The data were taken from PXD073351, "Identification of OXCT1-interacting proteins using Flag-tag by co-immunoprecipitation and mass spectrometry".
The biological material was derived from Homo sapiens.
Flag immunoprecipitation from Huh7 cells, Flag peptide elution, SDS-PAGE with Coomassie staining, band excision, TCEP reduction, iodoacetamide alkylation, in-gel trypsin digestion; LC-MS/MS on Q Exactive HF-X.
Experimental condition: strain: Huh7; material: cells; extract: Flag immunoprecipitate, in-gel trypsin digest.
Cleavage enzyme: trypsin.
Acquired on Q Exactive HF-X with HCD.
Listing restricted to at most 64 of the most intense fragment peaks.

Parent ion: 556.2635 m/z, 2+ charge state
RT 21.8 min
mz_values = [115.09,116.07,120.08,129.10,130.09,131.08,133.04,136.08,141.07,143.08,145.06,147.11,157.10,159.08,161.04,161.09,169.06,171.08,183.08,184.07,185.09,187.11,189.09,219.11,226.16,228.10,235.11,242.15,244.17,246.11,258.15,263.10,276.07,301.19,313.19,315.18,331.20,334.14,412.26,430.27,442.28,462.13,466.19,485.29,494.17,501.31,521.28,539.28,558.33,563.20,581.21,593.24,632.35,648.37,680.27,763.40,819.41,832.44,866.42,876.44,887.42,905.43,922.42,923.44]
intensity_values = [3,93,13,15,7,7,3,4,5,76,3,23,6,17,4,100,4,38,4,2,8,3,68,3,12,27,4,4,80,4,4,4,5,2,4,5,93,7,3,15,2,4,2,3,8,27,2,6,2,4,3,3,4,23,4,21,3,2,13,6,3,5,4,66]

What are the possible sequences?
{"STGCDFAVSPK": "near certain, 99%"}

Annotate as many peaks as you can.
imm. F 120.08 | y1-H2O 129.10 | y1-NH3 130.09 | internal TG-CO 131.08 | internal GC-CO 133.04 | internal TG-H2O 141.07 | y1 147.11 | internal SP-CO 157.10 | internal TG 159.08 | internal GC 161.04 | a2 161.09 | b2-H2O 171.08 | internal SP 185.09 | internal VS 187.11 | b2 189.09 | internal FA 219.11 | y2-H2O 226.16 | b3-H2O 228.10 | internal DF-CO 235.11 | y5-H2O++ 242.15 | y2 244.17 | b3 246.11 | internal AVS 258.15 | internal DF 263.10 | internal GCD 276.07 | y3-H2O 313.19 | y3 331.20 | internal DFA 334.14 | y4-H2O 412.26 | y4 430.27 | y5 501.31 | y6 648.37 | y7 763.40 | y8 866.42 | y9-H2O 905.43 | y9 923.44

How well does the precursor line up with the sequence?
The m/z should be 556.2581 in theory, so the error is +9.8 ppm.

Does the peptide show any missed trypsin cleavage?
Count: 0.

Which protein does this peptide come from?
Succinyl-CoA:3-ketoacid coenzyme A transferase 1, mitochondrial (OXCT1, P55809), residues 501 to 511.

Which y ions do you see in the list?
y1, y2, y3, y4, y5, y6, y7, y8 and y9.